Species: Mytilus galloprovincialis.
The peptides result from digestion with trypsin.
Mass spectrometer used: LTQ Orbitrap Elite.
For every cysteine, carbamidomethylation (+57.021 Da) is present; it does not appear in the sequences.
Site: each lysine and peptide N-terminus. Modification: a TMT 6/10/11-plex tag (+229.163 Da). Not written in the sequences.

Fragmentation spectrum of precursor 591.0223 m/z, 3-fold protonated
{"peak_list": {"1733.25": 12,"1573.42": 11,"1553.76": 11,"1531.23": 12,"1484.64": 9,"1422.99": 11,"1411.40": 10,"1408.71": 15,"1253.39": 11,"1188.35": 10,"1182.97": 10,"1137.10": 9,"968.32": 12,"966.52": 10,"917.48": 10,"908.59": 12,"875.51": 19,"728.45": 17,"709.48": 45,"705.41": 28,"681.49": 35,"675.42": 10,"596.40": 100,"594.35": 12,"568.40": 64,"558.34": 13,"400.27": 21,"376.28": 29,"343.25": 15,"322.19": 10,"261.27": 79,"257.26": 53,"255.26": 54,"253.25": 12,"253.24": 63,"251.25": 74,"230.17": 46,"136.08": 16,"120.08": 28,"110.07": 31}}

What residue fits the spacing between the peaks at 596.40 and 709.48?
Measured gap 113.08 versus residue mass 113.08: a match to leucine or isoleucine (L/I).

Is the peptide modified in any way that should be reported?
No modifications to list.

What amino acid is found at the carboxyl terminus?
K = lysine.

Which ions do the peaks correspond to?
376.28 is y1+ +K, 705.41 is y4+ +NSQ, 343.25 is b1+ +L, 400.27 is b2+ +G, 596.40 is b4+ +PV, 709.48 is b5+ +I, 568.40 is a4+, 681.49 is a5+, 136.08 is immonium Y, 230.17 is cleaved tag

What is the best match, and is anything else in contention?
LGPVIPPYNSQK
Probability: 0.99

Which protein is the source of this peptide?
Uncharacterized protein (MGAL_10B070086, A0A8B6HSY5), residues 59 to 70.

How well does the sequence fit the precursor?
The error is +0.3 ppm, given a calculated m/z of 591.0221.

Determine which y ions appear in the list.
y1 and y4.

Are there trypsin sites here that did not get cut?
There are none.